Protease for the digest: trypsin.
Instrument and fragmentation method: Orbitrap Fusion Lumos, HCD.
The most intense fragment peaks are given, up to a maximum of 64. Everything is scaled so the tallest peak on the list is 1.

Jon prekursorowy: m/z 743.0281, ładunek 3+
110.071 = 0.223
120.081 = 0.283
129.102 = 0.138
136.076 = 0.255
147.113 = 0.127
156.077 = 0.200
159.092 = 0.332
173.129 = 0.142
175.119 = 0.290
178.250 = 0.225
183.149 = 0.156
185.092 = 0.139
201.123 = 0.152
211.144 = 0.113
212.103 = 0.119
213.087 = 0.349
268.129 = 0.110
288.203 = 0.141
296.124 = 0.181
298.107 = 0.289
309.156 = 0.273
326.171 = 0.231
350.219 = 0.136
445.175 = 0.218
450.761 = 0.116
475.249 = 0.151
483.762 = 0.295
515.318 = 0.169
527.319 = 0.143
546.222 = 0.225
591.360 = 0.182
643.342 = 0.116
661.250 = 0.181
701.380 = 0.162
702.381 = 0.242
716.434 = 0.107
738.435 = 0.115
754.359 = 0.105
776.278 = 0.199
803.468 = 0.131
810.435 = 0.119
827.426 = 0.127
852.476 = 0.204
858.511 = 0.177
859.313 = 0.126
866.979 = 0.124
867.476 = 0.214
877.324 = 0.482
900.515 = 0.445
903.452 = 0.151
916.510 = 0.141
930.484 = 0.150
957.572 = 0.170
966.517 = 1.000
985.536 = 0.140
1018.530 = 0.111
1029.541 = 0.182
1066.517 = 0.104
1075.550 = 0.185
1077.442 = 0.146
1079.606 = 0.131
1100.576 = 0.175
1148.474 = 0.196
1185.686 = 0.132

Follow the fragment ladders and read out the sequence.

The precursor m/z of 743.0281 at charge 3+ translates to a neutral mass of 2226.062 Da.

y series read C-terminus first; origin at water plus a proton (19.018):
y1 147.113: +128.095 = K
y2 298.107: +150.994 = C(+47.98)
y3 445.175: +147.068 = F
y4 546.222: +101.047 = T
y5 661.250: +115.028 = D
y6 776.278: +115.028 = D
y7 877.324: +101.046 = T
y9 1077.442: +200.118 = tentatively L/I + S, or T + V, order unknown
y10 1148.474: +71.032 = A
Between the last y ion and the whole peptide (MH+): 1078.60 = residues left unassigned

Beginning at a proton (1.007), read the b ions from the N-terminus:
b(n) 350.219: +349.212 = residues left unassigned
b(n) 591.360: +241.141 = tentatively L/I + Q, order unknown
b(n) 738.435: +147.075 = F
b(n) 852.476: +114.041 = N
b(n) 966.517: +114.041 = N
b(n) 1079.606: +113.089 = L/I

These steps get as far as (349.212 Da)(241.141 Da)FNNLA(200.118 Da)TDDTFC[Trioxidation]K, leaving the gaps open. I and L are not distinguished.

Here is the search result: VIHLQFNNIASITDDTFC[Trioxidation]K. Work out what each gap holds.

- VIH: calculated 349.211, observed 349.212
- LQ: calculated 241.143, observed 241.141
- SI: calculated 200.116, observed 200.118
Total: 2226.063 Da calculated, 2226.062 Da from the precursor.

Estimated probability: 90%
Matched peaks: 110.071 = immonium H, 120.081 = immonium F, 129.102 = y1-18, 147.113 = y1, 298.107 = y2, 350.219 = b3, 445.175 = y3, 475.249 = b8-17^2, 483.762 = b8^2, 546.222 = y4, 591.360 = b5, 661.250 = y5, 738.435 = b6, 776.278 = y6, 852.476 = b7, 859.313 = y7-18, 877.324 = y7, 966.517 = b8, 1077.442 = y9, 1079.606 = b9, 1148.474 = y10